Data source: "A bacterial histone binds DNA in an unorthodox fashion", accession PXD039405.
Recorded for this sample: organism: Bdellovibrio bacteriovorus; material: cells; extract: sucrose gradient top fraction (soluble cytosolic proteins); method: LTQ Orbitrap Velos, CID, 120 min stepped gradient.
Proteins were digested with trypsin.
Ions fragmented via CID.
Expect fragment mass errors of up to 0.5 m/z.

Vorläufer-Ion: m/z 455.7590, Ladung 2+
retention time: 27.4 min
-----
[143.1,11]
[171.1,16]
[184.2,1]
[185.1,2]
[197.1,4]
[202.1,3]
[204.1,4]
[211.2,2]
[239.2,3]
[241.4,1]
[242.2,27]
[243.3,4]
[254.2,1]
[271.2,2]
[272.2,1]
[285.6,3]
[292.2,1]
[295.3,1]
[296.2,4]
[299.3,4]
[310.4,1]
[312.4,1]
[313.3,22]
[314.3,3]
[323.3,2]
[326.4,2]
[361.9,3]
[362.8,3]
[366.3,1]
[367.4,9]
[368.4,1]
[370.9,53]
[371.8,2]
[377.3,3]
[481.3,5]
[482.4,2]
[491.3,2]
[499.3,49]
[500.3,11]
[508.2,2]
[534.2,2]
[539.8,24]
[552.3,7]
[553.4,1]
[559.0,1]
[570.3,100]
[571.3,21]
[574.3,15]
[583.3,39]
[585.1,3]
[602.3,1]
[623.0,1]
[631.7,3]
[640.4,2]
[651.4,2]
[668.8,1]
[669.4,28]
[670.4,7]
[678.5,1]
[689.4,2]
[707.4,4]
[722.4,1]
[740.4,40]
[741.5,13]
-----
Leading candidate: GIAVAGTHGK
Confidence in the match: confident, 99%
Error: +0.3 ppm
Intensity explained: 69%
Bonds covered: 5 of 9
Protein: UDP-N-acetylmuramate--L-alanine ligase (murC, P61676)
Protein positions: 107-116
Protein's organism: Bdellovibrio bacteriovorus
Residues whose order the peaks leave open: G1-I2, G6-H8, G9-K10
Identified fragments: 143.1 -> a2 | 171.1 -> b2 | 204.1 -> y2 | 242.2 -> b3 | 313.3 -> a4 | 370.9 -> y8^2 | 481.3 -> y5-18 | 499.3 -> y5 | 500.3 -> y5 M+1 | 570.3 -> y6 | 571.3 -> y6 M+1 | 669.4 -> y7 | 670.4 -> y7 M+1 | 707.4 -> b8 | 740.4 -> y8 | 741.5 -> y8 M+1